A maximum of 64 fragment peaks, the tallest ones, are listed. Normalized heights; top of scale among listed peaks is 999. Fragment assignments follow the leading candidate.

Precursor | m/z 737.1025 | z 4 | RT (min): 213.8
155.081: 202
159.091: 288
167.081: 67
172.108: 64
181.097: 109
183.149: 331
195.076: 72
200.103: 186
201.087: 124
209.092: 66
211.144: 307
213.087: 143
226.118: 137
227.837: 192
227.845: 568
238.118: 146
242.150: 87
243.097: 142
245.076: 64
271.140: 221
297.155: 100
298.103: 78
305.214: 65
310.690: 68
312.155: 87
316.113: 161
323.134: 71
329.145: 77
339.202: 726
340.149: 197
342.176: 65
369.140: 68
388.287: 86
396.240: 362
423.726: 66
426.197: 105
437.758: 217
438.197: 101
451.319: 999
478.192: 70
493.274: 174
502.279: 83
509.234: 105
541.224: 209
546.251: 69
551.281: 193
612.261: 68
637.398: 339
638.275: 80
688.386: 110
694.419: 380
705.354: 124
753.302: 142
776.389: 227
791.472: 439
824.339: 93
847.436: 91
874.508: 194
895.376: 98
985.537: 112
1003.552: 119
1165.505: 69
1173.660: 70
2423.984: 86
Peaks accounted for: 155.081 int. PG; 159.091 imm. W; 172.108 int. AQ-CO; 183.149 int. PL-CO; 200.103 int. AQ; 201.087 int. AE; 211.144 int. PL; 213.087 int. PD; 226.118 int. QP; 242.150 int. LQ; 243.097 b2; 245.076 int. ED; 271.140 int. AAQ; 297.155 int. PGAA; 298.103 int. AED-H2O; 305.214 tag ion; 310.690 y2-NH3 2+; 312.155 a3; 316.113 int. AED; 329.145 int. GAAE; 339.202 y3-NH3 2+; 340.149 b3; 342.176 int. AAAQ; 396.240 y4 2+; 426.197 int. PGAAE; 437.758 y5-H3PO4 2+; 438.197 int. QPDP; 451.319 y1; 502.279 y6-H3PO4 2+; 509.234 int. PDPGAA; 541.224 int. PGAAED; 551.281 int. PLQPD; 637.398 y2; 694.419 y3; 791.472 y4; 874.508 y5-H3PO4; 1003.552 y6-H3PO4; 1173.660 y8-H3PO4
Sequence: (+42.01)-AEPLQPDPGAAEDAAAQAVET(+79.97)PGWK(+304.21)
Conf.: highly likely
Error: -0.3 ppm; Explained intensity: 71%; Cleavages seen: 6 of 24; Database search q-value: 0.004; Protein: Heme-binding protein 2 (HEBP2, Q9Y5Z4); Location: 2-26; Taxon: Homo sapiens; Observed mass: 2944.381 Da

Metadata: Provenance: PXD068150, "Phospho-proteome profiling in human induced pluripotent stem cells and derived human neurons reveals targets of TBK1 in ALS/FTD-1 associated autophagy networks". Sample organism: Homo sapiens. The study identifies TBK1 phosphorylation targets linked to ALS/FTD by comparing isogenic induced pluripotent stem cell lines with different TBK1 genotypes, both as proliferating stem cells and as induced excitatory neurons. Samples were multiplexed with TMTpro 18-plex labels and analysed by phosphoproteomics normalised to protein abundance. The sample: method: TMTpro 18-plex, Orbitrap HCD MS2. For digestion, trypsin was used. Fragmentation was done with HCD.